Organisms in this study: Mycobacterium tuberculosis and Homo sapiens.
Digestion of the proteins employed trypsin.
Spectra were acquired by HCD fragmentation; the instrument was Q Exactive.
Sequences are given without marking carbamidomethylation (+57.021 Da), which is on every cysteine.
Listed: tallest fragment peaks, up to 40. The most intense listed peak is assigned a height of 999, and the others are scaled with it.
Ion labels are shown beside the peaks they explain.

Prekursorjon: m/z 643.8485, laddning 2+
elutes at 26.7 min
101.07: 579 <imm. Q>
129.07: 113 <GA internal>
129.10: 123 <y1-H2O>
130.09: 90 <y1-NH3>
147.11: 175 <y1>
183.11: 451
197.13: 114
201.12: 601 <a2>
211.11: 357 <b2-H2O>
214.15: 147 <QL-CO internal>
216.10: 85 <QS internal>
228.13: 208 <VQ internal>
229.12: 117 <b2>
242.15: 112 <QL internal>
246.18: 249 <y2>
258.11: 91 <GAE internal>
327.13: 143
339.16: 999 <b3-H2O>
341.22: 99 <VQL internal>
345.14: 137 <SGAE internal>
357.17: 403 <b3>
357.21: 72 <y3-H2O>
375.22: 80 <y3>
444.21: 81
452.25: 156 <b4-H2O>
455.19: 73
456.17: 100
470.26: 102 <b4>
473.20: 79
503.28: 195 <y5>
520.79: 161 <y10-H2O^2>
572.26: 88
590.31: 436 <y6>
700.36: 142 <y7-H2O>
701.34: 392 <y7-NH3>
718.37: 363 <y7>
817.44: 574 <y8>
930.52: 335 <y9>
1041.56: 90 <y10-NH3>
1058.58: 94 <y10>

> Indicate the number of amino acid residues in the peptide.
Length: 12 residues.

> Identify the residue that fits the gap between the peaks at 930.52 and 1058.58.
The gap is 128.06, which matches glutamine (Q), residue mass 128.06.

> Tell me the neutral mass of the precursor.
With 1.00728 as the proton mass, (m/z − 1.00728) × 2 = 1285.682 Da.

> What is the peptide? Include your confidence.
EVQLVQSGAEVK - 0.99

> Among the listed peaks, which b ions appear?
b2, b3 and b4.

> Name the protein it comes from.
Immunoglobulin heavy variable 5-10-1 (IGHV5-10-1, A0A0J9YXX1, Homo sapiens), residues 20 to 31 (other genes whose proteins hold it: 2).